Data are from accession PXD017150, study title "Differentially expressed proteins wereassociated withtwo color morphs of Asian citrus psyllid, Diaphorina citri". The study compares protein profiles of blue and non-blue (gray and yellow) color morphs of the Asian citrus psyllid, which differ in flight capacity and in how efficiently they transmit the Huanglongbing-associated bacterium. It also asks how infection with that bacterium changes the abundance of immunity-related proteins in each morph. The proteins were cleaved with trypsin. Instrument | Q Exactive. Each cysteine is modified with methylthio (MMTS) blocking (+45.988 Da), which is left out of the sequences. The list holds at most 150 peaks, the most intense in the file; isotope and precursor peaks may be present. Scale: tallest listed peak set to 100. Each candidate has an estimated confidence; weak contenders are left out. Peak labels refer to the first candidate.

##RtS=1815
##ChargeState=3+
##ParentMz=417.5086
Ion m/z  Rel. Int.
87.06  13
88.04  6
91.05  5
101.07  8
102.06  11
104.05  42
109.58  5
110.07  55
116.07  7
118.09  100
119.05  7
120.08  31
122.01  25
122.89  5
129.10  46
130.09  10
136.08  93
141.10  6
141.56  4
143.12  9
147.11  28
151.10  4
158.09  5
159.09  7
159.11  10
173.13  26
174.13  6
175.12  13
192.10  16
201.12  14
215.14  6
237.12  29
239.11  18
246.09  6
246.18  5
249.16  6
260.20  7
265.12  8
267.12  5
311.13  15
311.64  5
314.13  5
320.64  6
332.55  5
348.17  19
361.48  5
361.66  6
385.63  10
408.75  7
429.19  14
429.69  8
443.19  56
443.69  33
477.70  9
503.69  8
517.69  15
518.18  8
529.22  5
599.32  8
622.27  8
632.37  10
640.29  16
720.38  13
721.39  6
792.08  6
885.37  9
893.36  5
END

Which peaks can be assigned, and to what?
  118.09 y1
  265.12 b2
  640.29 b5
  320.64 b5^2
  885.37 b7
  443.19 b7^2
  517.69 b8^2
  622.27 b5-18
  237.12 a2
  239.11 int(TH)
  246.09 int(MN)
  87.06 N immonium
  104.05 M immonium
  110.07 H immonium
  136.08 Y immonium
  443.69 b7^2 13C
  518.18 b8^2 13C

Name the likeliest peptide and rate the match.
YTHTHMNCVV, 0.99

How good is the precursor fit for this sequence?
Using the theoretical m/z of 417.5087, one obtains an error of -0.2 ppm.

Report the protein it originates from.
Uncharacterized protein LOC103521004 (LOC103521004, A0A1S3DLK3), residues 116 to 125.